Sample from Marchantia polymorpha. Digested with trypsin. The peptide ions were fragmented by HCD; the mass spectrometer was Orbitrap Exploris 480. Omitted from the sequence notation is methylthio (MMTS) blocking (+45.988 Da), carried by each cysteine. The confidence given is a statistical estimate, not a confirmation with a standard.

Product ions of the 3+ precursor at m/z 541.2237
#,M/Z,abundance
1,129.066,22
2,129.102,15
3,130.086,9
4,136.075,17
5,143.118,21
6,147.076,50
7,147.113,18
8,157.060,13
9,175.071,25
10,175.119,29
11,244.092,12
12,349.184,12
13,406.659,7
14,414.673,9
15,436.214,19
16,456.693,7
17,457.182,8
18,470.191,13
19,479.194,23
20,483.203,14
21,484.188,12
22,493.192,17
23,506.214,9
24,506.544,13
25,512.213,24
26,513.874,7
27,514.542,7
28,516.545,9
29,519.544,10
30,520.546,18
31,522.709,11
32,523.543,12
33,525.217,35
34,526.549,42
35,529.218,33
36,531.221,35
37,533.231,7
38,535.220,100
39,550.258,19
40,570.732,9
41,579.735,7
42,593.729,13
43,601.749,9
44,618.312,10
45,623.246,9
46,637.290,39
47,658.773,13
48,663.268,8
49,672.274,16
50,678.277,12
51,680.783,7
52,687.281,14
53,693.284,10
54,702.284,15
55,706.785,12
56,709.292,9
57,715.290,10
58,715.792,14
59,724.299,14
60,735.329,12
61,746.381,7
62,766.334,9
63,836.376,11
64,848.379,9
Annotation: a2 (147.076), b2-H2O (157.060), b2 (175.071), y1 (175.119), b3-H2O (244.092), y3 (349.184), y4 (436.214), y14+++ (483.203), y15+++ (512.213), y5-NH3 (533.231), parent-H2O+++ (535.220), y5 (550.258), y11++ (601.749), y6 (637.290), y13-NH3++ (672.274), y13++ (680.783), y14-H2O++ (715.290), y14-NH3++ (715.792), y14++ (724.299)
Interpretation: SSSSAPSLTESNSSSR and a calcium ion in place of two protons (+37.947 Da), position not fixed by the fragments (fairly confident)
Observed mass: 1620.649 Da